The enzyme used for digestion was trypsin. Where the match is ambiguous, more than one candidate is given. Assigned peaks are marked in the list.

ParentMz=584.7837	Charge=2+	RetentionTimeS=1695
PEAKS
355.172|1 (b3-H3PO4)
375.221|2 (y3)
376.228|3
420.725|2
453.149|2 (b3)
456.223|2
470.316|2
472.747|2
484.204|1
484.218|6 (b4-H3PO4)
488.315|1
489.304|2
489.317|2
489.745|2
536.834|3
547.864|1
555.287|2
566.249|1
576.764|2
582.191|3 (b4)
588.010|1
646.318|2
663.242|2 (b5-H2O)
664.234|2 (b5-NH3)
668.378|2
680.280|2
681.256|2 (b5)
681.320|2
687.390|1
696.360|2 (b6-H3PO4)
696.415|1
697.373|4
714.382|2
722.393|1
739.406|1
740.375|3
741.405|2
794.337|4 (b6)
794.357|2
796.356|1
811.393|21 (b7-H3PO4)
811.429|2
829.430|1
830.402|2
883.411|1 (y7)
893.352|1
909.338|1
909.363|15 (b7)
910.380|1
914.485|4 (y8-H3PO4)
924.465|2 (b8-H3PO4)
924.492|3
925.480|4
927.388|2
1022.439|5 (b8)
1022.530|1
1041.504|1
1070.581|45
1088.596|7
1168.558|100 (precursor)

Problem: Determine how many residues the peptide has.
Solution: Length: 9 residues.

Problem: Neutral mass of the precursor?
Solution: The calculation (m/z − 1.00728) × 2 returns 1167.553 Da.

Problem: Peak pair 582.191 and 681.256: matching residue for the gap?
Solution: They sit 99.065 apart, and that matches valine (V) (residue mass 99.068).

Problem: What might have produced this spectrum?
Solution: RES(+79.97)EVLDLK [99%]